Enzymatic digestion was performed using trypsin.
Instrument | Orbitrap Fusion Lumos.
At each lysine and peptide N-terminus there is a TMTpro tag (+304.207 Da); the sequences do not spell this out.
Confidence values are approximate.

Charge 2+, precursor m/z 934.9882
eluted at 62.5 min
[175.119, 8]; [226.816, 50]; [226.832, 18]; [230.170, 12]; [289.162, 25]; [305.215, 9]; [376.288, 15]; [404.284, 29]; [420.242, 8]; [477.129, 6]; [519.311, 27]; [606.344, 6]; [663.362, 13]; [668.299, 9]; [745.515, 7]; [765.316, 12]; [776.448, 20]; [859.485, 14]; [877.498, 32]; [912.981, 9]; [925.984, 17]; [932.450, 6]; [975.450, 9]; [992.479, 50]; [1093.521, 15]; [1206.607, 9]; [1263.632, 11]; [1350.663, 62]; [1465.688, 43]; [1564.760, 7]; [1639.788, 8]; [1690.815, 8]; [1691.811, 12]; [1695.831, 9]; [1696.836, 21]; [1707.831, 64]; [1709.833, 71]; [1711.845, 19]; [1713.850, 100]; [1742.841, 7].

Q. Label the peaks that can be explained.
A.
175.119  y1
289.162  y2
668.299  y5
992.479  y8
1093.521  y9
1206.607  y10
1263.632  y11
1350.663  y12
1465.688  y13
404.284  b1
519.311  b2
606.344  b3
663.362  b4
776.448  b5
877.498  b6
765.316  y6-NH3
975.450  y8-NH3
859.485  b6-H2O
376.288  a1
925.984  p-H2O++
305.215  tag ion

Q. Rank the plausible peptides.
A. VDSGLTPLNSYENR [firm, 99%]

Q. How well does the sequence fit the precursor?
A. By calculation the m/z is 934.9873, which means an error of +1.0 ppm.

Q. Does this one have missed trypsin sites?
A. No missed cleavages.

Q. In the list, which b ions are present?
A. b1, b2, b3, b4, b5 and b6.

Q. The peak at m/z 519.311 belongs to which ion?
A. m/z 519.311 corresponds to b2, i.e. the first 2 residues (VD), charge 1+.